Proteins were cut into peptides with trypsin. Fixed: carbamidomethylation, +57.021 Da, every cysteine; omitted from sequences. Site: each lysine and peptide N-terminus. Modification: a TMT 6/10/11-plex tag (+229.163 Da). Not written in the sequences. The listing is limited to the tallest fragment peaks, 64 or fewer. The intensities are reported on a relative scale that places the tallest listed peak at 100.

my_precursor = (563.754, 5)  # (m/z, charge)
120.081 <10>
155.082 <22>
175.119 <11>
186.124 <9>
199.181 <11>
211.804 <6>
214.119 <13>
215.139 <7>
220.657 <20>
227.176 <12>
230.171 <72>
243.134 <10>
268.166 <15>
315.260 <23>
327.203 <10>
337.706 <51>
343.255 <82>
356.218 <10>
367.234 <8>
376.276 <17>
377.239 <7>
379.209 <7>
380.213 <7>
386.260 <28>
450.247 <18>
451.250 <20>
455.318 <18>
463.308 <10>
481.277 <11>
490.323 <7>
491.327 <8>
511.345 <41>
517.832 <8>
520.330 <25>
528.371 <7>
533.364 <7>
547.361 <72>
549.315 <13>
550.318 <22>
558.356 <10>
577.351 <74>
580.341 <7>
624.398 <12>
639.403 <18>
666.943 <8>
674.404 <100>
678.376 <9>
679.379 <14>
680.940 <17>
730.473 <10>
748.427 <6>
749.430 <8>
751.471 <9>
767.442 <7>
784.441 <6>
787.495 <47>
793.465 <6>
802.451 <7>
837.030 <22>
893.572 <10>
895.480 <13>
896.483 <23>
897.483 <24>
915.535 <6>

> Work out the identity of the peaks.
376.28 -> y1; 463.31 -> y2; 520.33 -> y3; 577.35 -> y4; 674.40 -> y5; 337.71 -> y5²⁺; 787.50 -> y6; 343.26 -> b1; 511.35 -> b3; 639.40 -> b4; 547.36 -> b6²⁺; 624.40 -> b8²⁺; 680.94 -> b9²⁺; 730.47 -> b10²⁺; 837.03 -> b12²⁺; 893.57 -> b13²⁺; 315.26 -> a1; 155.08 -> PG internal; 186.12 -> VN-CO internal; 199.18 -> LI-CO internal; 214.12 -> VN internal; 215.14 -> IE-CO internal; 227.18 -> LI internal; 243.13 -> IE internal; 268.17 -> PGL internal; 327.20 -> LVN internal; 356.22 -> LIE internal; 367.23 -> PGLV internal; 455.32 -> PK internal; 481.28 -> PGLVN internal; 751.47 -> PAQPK internal; 230.17 -> tag ion

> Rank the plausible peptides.
* IPAQPKPGLVNVLIEIPGGSK	99%

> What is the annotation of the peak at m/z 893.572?
That peak, m/z 893.572, is b13²⁺: the first 13 residues (IPAQPKPGLVNVL), charge 2+.

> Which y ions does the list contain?
y1, y2, y3, y4, y5 and y6.

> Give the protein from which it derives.
Inorganic pyrophosphatase (ppa, Q31NF6), residues 6 to 26.

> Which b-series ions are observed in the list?
b1, b3, b4, b6, b8, b9, b10, b12 and b13.